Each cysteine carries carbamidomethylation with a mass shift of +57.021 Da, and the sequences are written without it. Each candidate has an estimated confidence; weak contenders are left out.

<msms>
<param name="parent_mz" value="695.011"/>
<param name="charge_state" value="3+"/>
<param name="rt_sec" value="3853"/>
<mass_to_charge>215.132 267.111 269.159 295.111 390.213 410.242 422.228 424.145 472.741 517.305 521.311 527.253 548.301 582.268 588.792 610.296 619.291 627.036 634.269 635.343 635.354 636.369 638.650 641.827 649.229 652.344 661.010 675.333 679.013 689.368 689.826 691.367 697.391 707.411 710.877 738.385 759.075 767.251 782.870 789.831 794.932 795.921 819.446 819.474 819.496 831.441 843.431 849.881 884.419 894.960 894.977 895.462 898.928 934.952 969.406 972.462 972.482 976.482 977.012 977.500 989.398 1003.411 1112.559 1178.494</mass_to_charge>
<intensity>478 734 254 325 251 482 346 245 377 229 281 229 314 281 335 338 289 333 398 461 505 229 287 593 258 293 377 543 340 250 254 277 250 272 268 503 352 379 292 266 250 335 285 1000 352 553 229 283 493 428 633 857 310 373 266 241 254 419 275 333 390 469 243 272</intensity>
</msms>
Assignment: MYEAIGHAVYELANVFQK - 99%
Mods: none
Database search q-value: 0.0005
Protein: Pyruvate kinase (NEF87_004534, A0ABY6HXJ5)
Residues: 360-377
Residues the ladder does not order: G6-V9, Y10-E11, L12-A13, V15-K18
Fragment matches: y4+ (521.311), y5+ (635.354), y7+ (819.474), y7++ (410.242), y13++ (738.385), y14++ (794.932), y16++ (894.960), y17++ (976.482), b2+ (295.111), b3+ (424.145), b9+ (972.462), y6-NH3+ (689.368), a2+ (267.111), y16++ isotope (895.462)

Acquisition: Species sampled: Candidatus Lokiarchaeum ossiferum. Conditions of this sample: material: formaldehyde-crosslinked cell lysate; treatment: IgG beads (control); extract: immunoprecipitation, on-bead digest. The enzyme used for digestion was trypsin. Recorded on timsTOF HT.